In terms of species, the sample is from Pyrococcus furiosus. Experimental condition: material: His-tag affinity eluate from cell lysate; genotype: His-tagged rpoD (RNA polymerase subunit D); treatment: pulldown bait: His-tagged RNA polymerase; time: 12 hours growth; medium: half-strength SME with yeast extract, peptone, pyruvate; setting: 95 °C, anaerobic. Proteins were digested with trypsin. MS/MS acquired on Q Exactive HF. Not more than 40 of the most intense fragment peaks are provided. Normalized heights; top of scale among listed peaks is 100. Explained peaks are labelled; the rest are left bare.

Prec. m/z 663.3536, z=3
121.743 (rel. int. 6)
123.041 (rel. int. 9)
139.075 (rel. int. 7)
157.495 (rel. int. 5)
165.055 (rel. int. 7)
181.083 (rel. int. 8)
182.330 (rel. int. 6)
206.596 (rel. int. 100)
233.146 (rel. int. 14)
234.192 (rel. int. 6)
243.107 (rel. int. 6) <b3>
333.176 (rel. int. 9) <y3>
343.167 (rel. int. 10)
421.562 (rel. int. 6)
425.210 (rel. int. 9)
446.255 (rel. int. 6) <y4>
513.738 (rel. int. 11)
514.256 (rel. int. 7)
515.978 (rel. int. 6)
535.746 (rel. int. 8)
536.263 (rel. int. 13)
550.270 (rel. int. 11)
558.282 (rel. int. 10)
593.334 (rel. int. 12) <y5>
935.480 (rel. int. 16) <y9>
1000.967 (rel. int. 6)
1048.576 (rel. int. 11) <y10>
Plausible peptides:
- GGQGAVTAANILAEAAFLEGK	0.90
Chemical formula: C87H142N24O29
Monoisotopic mass: 1987.0375 Da
Matched intensity: 19%
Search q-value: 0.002
From protein: Pyruvate/ketoisovalerate oxidoreductases common subunit gamma (porG, Q51799)
Location: 10-30
Protein's organism: Pyrococcus furiosus
Residues the ladder does not order: G1-Q3, G4-I11, A13-A16, E19-K21